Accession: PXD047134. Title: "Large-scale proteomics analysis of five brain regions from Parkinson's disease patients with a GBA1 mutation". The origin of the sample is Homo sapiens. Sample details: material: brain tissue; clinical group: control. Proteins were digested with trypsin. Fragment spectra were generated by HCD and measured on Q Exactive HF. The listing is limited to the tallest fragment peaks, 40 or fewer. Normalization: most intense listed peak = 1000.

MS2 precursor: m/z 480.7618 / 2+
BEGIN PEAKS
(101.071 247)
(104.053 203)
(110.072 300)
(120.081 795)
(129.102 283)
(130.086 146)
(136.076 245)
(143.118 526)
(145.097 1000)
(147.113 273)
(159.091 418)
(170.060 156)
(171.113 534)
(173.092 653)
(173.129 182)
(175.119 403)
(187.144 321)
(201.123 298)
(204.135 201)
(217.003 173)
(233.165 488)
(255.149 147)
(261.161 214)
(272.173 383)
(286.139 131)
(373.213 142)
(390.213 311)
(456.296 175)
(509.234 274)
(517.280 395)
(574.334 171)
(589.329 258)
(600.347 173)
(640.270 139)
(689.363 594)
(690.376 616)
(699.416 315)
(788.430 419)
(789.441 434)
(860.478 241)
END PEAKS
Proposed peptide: TAVN[+0.9840]ALWGK
Match confidence: confident, 99%
Competing matches: none
Modified residues: deamidation on N4 | Precursor error: +1.5 ppm | Explained intensity: 34% | Backbone bonds with an ion: 6 of 8 | From protein: Hemoglobin subunit delta (HBD, P02042) | Location: 10-18 | Protein's organism: Homo sapiens | Residues whose order the peaks leave open: T1-A2, A5-L6
What each peak is: y(1)-H2O (129.102), y(1)-NH3 (130.086), a(2) (145.097), y(1) (147.113), imm. W (159.091), b(2) (173.092), y(2) (204.135), AVN[+0.9840] internal (286.139), y(3) (390.213), y(5) (574.334), y(6) (689.363), y(7) (788.430)